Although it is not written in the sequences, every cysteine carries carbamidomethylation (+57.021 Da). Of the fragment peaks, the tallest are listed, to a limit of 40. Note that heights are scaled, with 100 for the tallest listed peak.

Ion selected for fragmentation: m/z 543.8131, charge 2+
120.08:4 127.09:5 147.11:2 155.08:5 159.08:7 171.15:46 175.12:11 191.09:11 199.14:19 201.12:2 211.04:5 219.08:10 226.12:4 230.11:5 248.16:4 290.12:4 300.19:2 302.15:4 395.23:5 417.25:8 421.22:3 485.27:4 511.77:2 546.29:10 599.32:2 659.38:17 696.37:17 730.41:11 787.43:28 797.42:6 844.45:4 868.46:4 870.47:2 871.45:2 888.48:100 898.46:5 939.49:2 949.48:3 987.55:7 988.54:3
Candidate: VVTGALELER (99%)
Elemental formula: C47H83N13O16
Calculated monoisotopic mass: 1085.6081 Da
Precursor error: +3.3 ppm
Order not fixed by the main ion series: L8-E9
Peak annotations:
- y1, 175.12
- y3, 417.25
- y4, 546.29
- y5, 659.38
- y6, 730.41
- y7, 787.43
- y8, 888.48
- y9, 987.55
- b2, 199.14
- b3, 300.19
- y8-H2O, 870.47
- y8-NH3, 871.45
- y9-H2O 2+, 485.27
- a2, 171.15
- internal TG, 159.08
- internal VT, 201.12
- internal TGA, 230.11
Further peaks fit a co-eluting peptide: M(+15.99)AATPGFFTK (2+, m/z 543.77): y1 147.11, b2 219.08, y2 248.16, b3 290.12, y3 395.23, y5 599.32, y6 696.37, y7 797.42, y8 868.46

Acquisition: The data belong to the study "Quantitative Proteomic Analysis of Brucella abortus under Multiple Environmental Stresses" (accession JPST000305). Sample origin: Brucella abortus. Recorded for this sample: strain: 104-M; material: cells. The digest was prepared with trypsin. Instrument: Q Exactive.